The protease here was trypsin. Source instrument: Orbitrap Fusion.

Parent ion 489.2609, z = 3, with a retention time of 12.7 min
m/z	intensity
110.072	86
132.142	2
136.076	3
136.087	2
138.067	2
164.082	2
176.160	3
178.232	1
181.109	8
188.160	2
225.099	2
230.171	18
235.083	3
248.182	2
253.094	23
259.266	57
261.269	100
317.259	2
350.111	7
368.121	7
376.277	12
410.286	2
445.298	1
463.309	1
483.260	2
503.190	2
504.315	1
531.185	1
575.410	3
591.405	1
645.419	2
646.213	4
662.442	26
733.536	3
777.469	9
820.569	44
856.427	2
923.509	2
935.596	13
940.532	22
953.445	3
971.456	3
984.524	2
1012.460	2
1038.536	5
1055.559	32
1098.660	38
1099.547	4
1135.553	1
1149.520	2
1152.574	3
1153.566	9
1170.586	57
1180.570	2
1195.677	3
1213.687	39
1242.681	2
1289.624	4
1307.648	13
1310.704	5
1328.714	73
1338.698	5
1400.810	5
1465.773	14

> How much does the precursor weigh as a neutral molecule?
Mass (neutral) 1464.761 Da, computed as (m/z − 1.00728) × 3.

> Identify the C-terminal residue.
Lysine (K).

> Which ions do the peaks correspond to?
376.277 -> y1 +K(tmt) | 733.536 -> y2 +K(tmt) | 820.569 -> y3 +S | 935.596 -> y4 +D | 1098.660 -> y5 +Y | 1213.687 -> y6 +D | 1328.714 -> y7 +D | 253.094 -> b2 +HD | 368.121 -> b3 +D | 531.185 -> b4 +Y | 646.213 -> b5 +D | 1195.677 -> y6-H2O | 1310.704 -> y7-H2O | 235.083 -> b2-H2O | 350.111 -> b3-H2O | 225.099 -> a2 | 503.190 -> a4 | 483.260 -> p-H2O+++ | 1465.773 -> p | 445.298 -> internal-SK(tmt) | 110.072 -> imm H | 136.076 -> imm Y | 230.171 -> tag ion

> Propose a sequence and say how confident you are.
HDDYDSK(tmt)K(tmt)
Confidence in the match: high, 99%

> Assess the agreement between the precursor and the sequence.
-0.4 ppm, based on a calculated m/z of 489.2611.

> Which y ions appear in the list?
y1, y2, y3, y4, y5, y6 and y7.

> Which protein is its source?
Spore coat protein G (cotG, P39801), residues 172 to 179.

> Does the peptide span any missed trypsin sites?
The sequence shows 1: after K7.